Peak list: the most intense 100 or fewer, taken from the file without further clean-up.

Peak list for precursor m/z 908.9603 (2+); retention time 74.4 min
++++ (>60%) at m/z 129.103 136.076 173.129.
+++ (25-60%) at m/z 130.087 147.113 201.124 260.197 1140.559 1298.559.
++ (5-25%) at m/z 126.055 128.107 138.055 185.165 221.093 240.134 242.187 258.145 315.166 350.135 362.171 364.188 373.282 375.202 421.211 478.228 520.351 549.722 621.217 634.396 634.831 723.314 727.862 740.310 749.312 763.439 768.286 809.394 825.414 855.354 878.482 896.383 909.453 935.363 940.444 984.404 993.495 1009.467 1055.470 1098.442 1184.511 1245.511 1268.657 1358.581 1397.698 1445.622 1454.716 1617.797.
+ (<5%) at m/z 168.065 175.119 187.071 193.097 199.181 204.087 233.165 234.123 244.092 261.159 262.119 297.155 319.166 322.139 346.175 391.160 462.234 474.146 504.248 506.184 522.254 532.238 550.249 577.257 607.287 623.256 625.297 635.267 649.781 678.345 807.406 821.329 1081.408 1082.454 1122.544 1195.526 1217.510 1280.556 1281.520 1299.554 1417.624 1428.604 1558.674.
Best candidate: SIYGKKFDDENFILK
Certainty: 0.90
Chemical formula: C85H129N19O25; Theoretical neutral mass: 1815.9407 Da; Backbone bonds with an ion: 12 of 14; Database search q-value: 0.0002; Protein: peptidylprolyl isomerase (PPIE, A0ABI8AIF7); Residues: 213-227; Precursor neutral mass: 1815.906 Da; Residues the ladder does not order: S1-I2
Interpreted peaks: y1-H2O (129.103) | y1-NH3 (130.087) | Y immonium (136.076) | y1 (147.113) | a2 (173.129) | internal YG-CO (193.097) | b2 (201.124) | internal YG (221.093) | internal FI-CO (233.165) | internal NF-CO (234.123) | y2-H2O (242.187) | internal EN (244.092) | y2 (260.197) | internal FI (261.159) | internal NF (262.119) | b3-H2O (346.175) | b3 (364.188) | y3 (373.282) | internal NFI (375.202) | internal ENF (391.160) | b4 (421.211) | internal DDEN (474.146) | internal ENFI (504.248) | y4 (520.351) | y5 (634.396) | y10 2+ (634.831) | y6 (763.439) | y8 (993.495) | y9-H2O (1122.544) | y9 (1140.559) | y10 (1268.657)

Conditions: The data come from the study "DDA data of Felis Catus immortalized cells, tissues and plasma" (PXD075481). Sampled organism(s): Felis catus. Recorded for this sample: material: brain tissue; health: healthy. Peptides were produced with trypsin as the protease. The instrument in this experiment was Q Exactive HF; ions were fragmented by HCD.